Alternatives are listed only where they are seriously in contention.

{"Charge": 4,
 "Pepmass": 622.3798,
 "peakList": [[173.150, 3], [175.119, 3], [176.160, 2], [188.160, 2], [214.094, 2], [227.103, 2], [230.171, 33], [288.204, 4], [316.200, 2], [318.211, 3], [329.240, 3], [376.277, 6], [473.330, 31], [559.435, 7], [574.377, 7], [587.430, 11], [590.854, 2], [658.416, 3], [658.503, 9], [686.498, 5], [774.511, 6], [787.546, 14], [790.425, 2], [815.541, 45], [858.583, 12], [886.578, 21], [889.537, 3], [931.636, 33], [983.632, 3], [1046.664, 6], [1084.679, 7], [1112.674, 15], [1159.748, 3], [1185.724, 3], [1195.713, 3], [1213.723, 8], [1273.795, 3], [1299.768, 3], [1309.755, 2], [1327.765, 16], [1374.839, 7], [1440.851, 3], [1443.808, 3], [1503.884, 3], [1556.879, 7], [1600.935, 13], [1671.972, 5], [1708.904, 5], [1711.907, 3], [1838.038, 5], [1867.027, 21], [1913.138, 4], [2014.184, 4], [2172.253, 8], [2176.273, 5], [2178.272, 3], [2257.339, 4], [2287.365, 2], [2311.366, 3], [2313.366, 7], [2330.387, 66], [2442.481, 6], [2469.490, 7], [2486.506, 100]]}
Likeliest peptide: [+229.1629]-K[+229.1629]VEAPETNIDK[+229.1629]TPK[+229.1629], 99%
Mods: a TMT 6/10/11-plex tag on the N-terminus, a TMT 6/10/11-plex tag on K1, a TMT 6/10/11-plex tag on K11 and a TMT 6/10/11-plex tag on K14; Molecular formula: C100[13C]16H196N22[15N]4O32; Error: -1.1 ppm; Intensity explained: 70%; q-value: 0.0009; Source protein: Zinc finger CCCH domain-containing protein 11A (ZC3H11A, O75152); Taxon: Homo sapiens; Stretches of unproven order: none
Fragment matches: 2486.506 = parent | 815.541 = b_3 | 230.171 = intact tag | 931.636 = y_4 | 473.330 = y_2 | 886.578 = b_4 | 1327.765 = b_8 | 1112.674 = b_6 | 787.546 = a_3 | 1600.935 = y_10 | 858.583 = a_4 | 587.430 = b_1 | 658.503 = a_2 | 1213.723 = b_7 | 1374.839 = y_8 | 574.377 = y_3 | 559.435 = a_1 | 1084.679 = a_6 | 376.277 = y_1 | 1046.664 = y_5 | 1671.972 = y_11 | 686.498 = b_2 | 2014.184 = b_12 | 1913.138 = b_11 | 1159.748 = y_6 | 1273.795 = y_7 | 1440.851 = b_9 | 983.632 = b_5 | 1185.724 = a_7 | 1195.713 = b_7-18 | 1503.884 = y_9 | 1299.768 = a_8 | 1309.755 = b_8-18 | 227.103 = PE internal

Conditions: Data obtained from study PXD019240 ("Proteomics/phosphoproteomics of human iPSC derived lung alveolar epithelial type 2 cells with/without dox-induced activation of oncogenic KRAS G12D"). Material from Homo sapiens was analysed. Sample conditions: strain: iPSC line with NKX2-1 GFP and SFTPC tdTomato reporters; material: iPSC-derived alveolar epithelial type 2 cells; genotype: doxycycline-inducible KRAS G12D in AAVS1; extract: whole proteome; tmt mix: doxycycline vs vehicle. The enzyme used for digestion was trypsin. Note that the instrument was Q Exactive HF-X. Processing: isotope clusters collapsed and converted to charge 1; other peaks left as measured.